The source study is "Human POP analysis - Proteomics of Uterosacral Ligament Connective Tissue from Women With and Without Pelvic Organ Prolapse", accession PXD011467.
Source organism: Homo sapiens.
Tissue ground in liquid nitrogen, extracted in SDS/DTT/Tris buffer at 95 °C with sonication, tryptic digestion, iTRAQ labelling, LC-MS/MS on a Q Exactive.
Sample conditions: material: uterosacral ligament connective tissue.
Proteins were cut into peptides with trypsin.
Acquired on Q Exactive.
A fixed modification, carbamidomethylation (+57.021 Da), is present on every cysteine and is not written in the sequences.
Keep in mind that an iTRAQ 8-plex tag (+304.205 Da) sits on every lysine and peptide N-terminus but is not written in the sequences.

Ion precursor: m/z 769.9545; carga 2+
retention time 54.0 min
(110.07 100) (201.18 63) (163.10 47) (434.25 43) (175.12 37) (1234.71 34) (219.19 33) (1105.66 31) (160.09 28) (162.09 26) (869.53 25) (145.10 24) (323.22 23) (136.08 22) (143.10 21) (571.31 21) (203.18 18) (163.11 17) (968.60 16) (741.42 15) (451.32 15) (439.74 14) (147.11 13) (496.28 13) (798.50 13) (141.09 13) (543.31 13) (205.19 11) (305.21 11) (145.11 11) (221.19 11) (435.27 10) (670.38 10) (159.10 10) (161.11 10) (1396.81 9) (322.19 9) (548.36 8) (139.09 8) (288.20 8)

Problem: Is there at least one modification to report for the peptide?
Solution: No modifications to list.

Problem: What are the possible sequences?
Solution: EHVAHLLFLR
Match confidence: 99%

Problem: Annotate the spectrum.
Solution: 110.07 [imm. H]; 175.12 [y1]; 288.20 [y2]; 322.19 [internal AHL]; 434.25 [b1]; 435.27 [y3]; 439.74 [b5++]; 496.28 [b6++]; 543.31 [a2]; 548.36 [y4]; 571.31 [b2]; 670.38 [b3]; 741.42 [b4]; 798.50 [y6]; 869.53 [y7]; 968.60 [y8]; 1105.66 [y9]

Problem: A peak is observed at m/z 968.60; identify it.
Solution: Peak m/z 968.60 -> y8: the last 8 residues (VAHLLFLR), charge 1+.

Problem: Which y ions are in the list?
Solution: y1, y2, y3, y4, y6, y7, y8 and y9.

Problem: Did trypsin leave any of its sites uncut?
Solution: Missed sites: 0.

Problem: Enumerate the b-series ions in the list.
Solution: b1, b2, b3, b4, b5 and b6.